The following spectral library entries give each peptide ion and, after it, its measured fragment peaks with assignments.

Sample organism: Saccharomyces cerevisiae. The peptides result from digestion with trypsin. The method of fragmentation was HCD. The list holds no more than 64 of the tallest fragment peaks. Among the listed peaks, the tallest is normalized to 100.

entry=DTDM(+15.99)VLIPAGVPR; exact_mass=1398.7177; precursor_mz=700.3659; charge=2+
mass/charge  Int.  annotation
1361.646  6
1225.492  4
1207.489  4
1164.460  5
1066.443  5
1065.471  4
1048.427  4
1046.662  6
1045.648  4
1040.578  15
932.567  7
921.593  10  y9
837.462  5
833.492  9
832.490  4
830.440  7
822.521  53  y8
731.434  4
709.439  31  y7
691.299  31  b6
682.794  9
682.303  8
678.293  20
673.288  5  b6-H2O
669.289  27
668.368  5  parent-CH4SO^2
660.283  15
645.284  4
642.793  13
634.285  6
633.791  6
627.306  4  b6-CH4SO
620.780  21
611.775  9
596.354  100  y6
578.217  13  b5
514.204  4
499.234  5
479.146  18  b4
461.137  8  b4-H2O
364.120  4  int TDM(+15.99)
362.140  7  int DM(+15.99)V
332.110  10  b3
325.187  4  int PAGV
314.102  5  b3-H2O
290.147  12
282.182  9  int IPA
273.120  6
272.172  10  y2
263.070  11  int DM(+15.99)
201.124  7
199.072  4  b2-H2O
183.150  5
175.120  60  y1
173.129  6
169.097  15  int PA
147.113  8
141.102  7  int PA-CO
136.076  11
130.086  4
129.103  13
120.081  10
110.072  4
102.055  4
END
Probability correct: 90%

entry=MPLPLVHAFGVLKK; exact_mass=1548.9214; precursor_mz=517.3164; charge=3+
mass/charge  Int.  annotation
1208.760  15  y11
998.615  8  y9
934.558  17
920.489  18
903.461  27
899.551  29  y8
865.520  17
848.496  25
847.520  17
830.493  11
829.510  7
822.464  9
821.473  17
794.484  16
792.427  100
764.482  9
762.493  18  y7
747.455  12
691.450  18  y6
663.384  34
661.929  8
625.353  8
604.882  73  y11^2
556.347  8  y10^2
550.298  24
544.375  8  y5
509.316  13
499.812  13  y9^2
494.314  8
480.808  9
451.742  17
450.278  10  y8^2
435.273  21
424.263  19
415.261  9
371.193  8
355.072  8
342.187  16  b3
322.189  9
310.212  12  int PLV
275.210  11  y2
242.185  9
242.151  29
239.095  8
225.125  16
225.043  10
221.085  25
214.156  7
211.145  44
201.106  10  a2
197.129  10
196.145  7
187.146  7
185.165  7
183.150  66
175.120  12
147.113  26  y1
136.077  10
131.118  37
130.087  14  y1-NH3
129.103  64  y1-H2O
120.081  15  immonium F
110.072  24  immonium H
104.053  76  immonium M
END
Probability correct: 99%